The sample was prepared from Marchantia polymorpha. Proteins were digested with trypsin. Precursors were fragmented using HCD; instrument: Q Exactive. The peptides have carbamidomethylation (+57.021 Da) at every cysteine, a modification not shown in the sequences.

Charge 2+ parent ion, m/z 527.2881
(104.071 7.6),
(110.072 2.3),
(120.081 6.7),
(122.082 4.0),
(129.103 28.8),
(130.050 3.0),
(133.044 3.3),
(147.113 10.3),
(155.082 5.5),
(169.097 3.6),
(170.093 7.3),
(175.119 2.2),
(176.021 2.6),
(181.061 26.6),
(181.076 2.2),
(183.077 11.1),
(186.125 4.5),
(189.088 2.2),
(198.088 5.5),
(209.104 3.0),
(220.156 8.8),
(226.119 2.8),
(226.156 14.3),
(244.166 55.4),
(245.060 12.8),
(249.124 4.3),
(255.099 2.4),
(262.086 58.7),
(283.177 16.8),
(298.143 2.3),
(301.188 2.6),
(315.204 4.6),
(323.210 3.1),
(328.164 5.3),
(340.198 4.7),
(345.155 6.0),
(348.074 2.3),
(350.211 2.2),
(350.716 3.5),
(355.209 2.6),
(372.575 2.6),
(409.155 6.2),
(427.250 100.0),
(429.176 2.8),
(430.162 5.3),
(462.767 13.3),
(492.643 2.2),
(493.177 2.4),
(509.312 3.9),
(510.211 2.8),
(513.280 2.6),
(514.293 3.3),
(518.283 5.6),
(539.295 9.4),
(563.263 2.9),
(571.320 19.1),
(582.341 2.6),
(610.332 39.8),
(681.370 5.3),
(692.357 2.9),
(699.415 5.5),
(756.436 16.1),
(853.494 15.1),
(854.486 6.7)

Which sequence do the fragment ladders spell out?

The precursor ion at m/z 527.2881 carries charge 2+, so its neutral mass is 1052.562 Da.

y ions read from the C-terminal end; the starting point is water plus a proton (19.018):
y1 147.113: +128.095 = K
y2 244.166: +97.053 = P
y3 315.204: +71.038 = A
y 514.293: +199.089 = maybe A + Q; order not shown
y 571.320: +57.027 = G
y 699.415: +128.095 = K
y 756.436: +57.021 = G
y 853.494: +97.058 = P
Last y ion to MH+: 200.07 = maybe A + E; order not shown

The b-ion series, read from the N-terminus, with a start of 1.007 (one proton):
b1 130.050: +129.043 = a gap consistent with E
b3 298.143: +168.093 = maybe A + P; order not shown

b 130.050 plus y 853.494 differs from the neutral mass plus two protons by 71.03 = A

What the steps support is {129.043}APGKG{199.089}APK; they leave the rest open.

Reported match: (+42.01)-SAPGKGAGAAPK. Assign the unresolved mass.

- (+42.01)-S: calculated 129.043, observed 129.043
- AGA: calculated 199.096, observed 199.089
Calculated mass 1052.561 Da; observed 1052.562 Da.

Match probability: 0.99
Explained peaks: 427.25 y10^2+, 244.17 y2, 129.10 y1-18, 571.32 y7, 283.18 internal PGK, 756.44 y9, 853.49 y10, 226.16 y2-18, 462.77 y11^2+, 183.08 b2-18, 147.11 y1, 518.28 parent-18^2+, 699.42 y8, 155.08 internal PG, 340.20 internal PGKG, 315.20 y3, 186.13 internal GK, 169.10 internal AP, 514.29 y6, 130.05 b1, 226.12 internal APG, 298.14 b3, 350.21 y8^2+